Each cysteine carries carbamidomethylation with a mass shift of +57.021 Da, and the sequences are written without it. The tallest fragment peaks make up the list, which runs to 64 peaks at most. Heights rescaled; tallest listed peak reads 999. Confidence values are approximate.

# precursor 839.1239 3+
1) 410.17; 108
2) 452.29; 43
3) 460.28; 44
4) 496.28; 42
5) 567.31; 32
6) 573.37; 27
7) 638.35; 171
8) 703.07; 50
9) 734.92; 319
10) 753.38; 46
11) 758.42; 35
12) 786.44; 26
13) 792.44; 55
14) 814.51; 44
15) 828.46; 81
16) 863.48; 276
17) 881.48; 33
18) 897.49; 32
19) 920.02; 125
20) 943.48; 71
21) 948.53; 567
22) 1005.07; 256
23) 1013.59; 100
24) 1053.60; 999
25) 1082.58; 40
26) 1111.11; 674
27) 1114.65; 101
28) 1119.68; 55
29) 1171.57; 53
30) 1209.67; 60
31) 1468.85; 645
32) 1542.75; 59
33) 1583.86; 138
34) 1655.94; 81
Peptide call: FFDPLGLAADPEKTAQLQLAEIK (confidence 99%)
Modifications: none
Theoretical neutral mass: 2514.3370 Da
Precursor error: +5.1 ppm
Backbone bonds with an ion: 13 of 22
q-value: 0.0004
Measured neutral mass: 2514.350 Da
Assigned peaks: 460.28 is y4, 573.37 is y5, 814.51 is y7, 1013.59 is y9, 1114.65 is y10, 1468.85 is y13, 734.92 is y13 2+, 1583.86 is y14, 792.44 is y14 2+, 863.48 is y16 2+, 920.02 is y17 2+, 948.53 is y18 2+, 1005.07 is y19 2+, 1053.60 is y20 2+, 1111.11 is y21 2+, 410.17 is b3, 452.29 is int. PLGLA

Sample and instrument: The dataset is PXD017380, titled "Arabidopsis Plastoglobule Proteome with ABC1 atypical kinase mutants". Organism: Arabidopsis thaliana. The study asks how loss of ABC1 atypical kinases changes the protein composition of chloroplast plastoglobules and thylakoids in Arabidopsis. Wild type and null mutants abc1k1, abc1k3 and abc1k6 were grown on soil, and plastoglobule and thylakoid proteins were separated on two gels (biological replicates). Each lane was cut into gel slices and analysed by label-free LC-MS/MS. Experimental condition: strain: Col-0; time: 2.5 weeks growth; medium: soil, 16 hour photoperiod. Cleavage enzyme: trypsin. For these measurements the instrument was Q Exactive.